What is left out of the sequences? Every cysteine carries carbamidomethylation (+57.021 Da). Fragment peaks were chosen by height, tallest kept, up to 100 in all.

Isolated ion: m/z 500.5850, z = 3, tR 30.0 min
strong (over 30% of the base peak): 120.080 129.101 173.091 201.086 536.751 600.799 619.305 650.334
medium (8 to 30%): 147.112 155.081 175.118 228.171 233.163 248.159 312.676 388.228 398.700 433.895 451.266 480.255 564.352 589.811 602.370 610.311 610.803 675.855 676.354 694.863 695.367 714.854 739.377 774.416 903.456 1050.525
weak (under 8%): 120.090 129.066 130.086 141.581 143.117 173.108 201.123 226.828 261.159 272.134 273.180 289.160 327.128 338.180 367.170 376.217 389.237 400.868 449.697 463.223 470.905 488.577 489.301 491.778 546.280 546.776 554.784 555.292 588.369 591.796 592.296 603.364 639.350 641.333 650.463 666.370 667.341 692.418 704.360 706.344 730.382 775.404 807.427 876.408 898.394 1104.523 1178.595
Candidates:
- AEVKFEGDTLVNR, carrying a sodium ion in place of a proton (+21.982 Da) at an undetermined site (confidence 0.90)
Protein match: Green fluorescent protein (GFP, P42212) | Protein's organism: Aequorea victoria | Neutral mass: 1498.733 Da
Annotated peaks: 650.33 -> y_11++ | 120.08 -> Imm-F | 600.80 -> y_10++ | 201.09 -> b_2+ | 536.75 -> y_9++ | 173.09 -> a_2+ | 175.12 -> y_1+ | 714.85 -> y_12++ | 388.23 -> y_3+ | 228.17 -> internal VK | 398.70 -> y_7++ | 433.90 -> y_11+++ | 463.22 -> y_8++ | 289.16 -> y_2+ | 641.33 -> y_11-H2O++ | 272.13 -> y_2-NH3+ | 704.36 -> b_6+ | 898.39 -> b_8+ | 400.87 -> y_10+++ | 591.80 -> y_10-H2O++ | 706.34 -> y_12-NH3++ | 449.70 -> b_8++

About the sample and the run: Taxon: Caenorhabditis elegans. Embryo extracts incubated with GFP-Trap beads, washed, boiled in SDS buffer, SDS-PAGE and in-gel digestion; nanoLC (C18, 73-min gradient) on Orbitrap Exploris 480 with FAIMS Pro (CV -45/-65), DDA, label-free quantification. Recorded for this sample: material: embryos; treatment: heat stress (26 °C); extract: GFP-Trap immunoprecipitation. Digestion: trypsin. Spectra were recorded on Orbitrap Exploris 480 using HCD fragmentation.